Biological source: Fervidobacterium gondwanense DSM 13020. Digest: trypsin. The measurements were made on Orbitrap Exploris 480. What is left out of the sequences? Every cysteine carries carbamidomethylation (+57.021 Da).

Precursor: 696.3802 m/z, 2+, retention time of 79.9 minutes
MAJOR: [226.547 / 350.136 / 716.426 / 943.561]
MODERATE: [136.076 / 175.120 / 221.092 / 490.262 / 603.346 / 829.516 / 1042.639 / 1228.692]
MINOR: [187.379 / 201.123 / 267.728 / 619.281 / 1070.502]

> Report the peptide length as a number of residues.
12 residues long.

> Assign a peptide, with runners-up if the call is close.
{"YGEVNILLSEVR": "secure"}

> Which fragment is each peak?
136.076 -> Y immonium; 175.120 -> y1; 201.123 -> internal-LS; 221.092 -> b2; 350.136 -> b3; 490.262 -> y4; 603.346 -> y5; 716.426 -> y6; 829.516 -> y7; 943.561 -> y8; 1042.639 -> y9; 1228.692 -> y11

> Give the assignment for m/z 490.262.
m/z 490.262 is y4: the last 4 residues (SEVR), charge 1+.

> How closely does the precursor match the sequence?
Calc. m/z 696.3801, error +0.2 ppm.

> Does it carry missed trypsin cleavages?
No site was missed.

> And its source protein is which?
Alpha-amylase (SAMN02745226_00350, A0A1M7RZ59), residues 448 to 459.